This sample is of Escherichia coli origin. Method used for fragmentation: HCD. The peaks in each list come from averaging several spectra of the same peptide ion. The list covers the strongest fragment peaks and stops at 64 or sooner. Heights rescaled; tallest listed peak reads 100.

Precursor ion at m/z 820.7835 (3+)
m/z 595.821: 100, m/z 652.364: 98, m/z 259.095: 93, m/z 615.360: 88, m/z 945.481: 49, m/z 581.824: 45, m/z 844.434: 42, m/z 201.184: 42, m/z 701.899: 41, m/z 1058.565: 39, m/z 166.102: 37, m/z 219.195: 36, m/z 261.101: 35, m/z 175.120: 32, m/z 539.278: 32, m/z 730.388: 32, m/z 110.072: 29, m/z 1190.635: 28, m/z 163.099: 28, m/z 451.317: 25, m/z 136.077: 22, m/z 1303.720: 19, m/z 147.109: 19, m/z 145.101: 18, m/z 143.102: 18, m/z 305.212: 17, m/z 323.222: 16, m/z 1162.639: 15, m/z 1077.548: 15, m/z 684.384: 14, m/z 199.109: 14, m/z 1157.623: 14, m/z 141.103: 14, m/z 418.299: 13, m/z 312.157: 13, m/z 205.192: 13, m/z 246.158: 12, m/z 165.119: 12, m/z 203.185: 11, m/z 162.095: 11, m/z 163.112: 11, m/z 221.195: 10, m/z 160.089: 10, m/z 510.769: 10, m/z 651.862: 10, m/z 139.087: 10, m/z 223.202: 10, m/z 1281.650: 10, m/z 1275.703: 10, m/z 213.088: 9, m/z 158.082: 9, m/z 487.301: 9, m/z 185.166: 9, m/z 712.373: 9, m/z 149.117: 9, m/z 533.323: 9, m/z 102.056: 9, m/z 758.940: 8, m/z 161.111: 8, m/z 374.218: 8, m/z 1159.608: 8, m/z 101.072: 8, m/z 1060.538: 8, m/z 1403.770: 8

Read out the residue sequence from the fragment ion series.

Precursor m/z = 820.7835, charge = 3+, neutral mass = 2459.329 Da.

We read the y series from the C-terminus, starting from water plus a proton (19.018):
y1 175.120: +156.102 = R
y2 246.158: +71.038 = A
y3 374.218: +128.060 = Q
y4 487.301: +113.083 = L/I
y ion 615.360: +128.059 = a mass that would fit Q, or A + G
y ion 730.388: +115.028 = tentatively D
y ion 844.434: +114.046 = N
y ion 945.481: +101.047 = T
y ion 1058.565: +113.084 = L/I
y ion 1157.623: +99.058 = V
Mass difference, last y ion to MH+: 1302.71 = unidentified residues

Series: b; read from: N-terminus; start: a proton (1.007):
b1 418.299: +417.292 = L/I with the terminal +304.21
b2 533.323: +115.024 = D
b ion 1077.548: +544.225 = unidentified residues
b ion 1190.635: +113.087 = L/I
b ion 1303.720: +113.085 = L/I

Partial sequence: [iTRAQ8plex]-LD[544.225]LLVLTN[115.028][128.059]LQAR. Each L may be isoleucine.

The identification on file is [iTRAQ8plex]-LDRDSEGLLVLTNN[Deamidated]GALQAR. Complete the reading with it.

544.225 Da is RDSEG, whose residues add up to 544.224.
115.028 Da is N[Deamidated], whose residues add up to 115.027.
128.059 Da is GA, whose residues add up to 128.059.
Total: 2459.329 Da calculated, 2459.329 Da from the precursor.

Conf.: confident, 98%
Explained peaks: immonium Q = 101.072, immonium E = 102.056, y1 = 175.120, y2 = 246.158, intact tag = 305.212, y3 = 374.218, b1 = 418.299, y4 = 487.301, b6^2 = 510.769, b2 = 533.323, b7^2 = 539.278, b8^2 = 595.821, y6 = 615.360, b9^2 = 652.364, b10^2 = 701.899, y7 = 730.388, y8 = 844.434, y9 = 945.481, y10 = 1058.565, b7 = 1077.548, y11 = 1157.623, a8 = 1162.639, b8 = 1190.635, b9 = 1303.720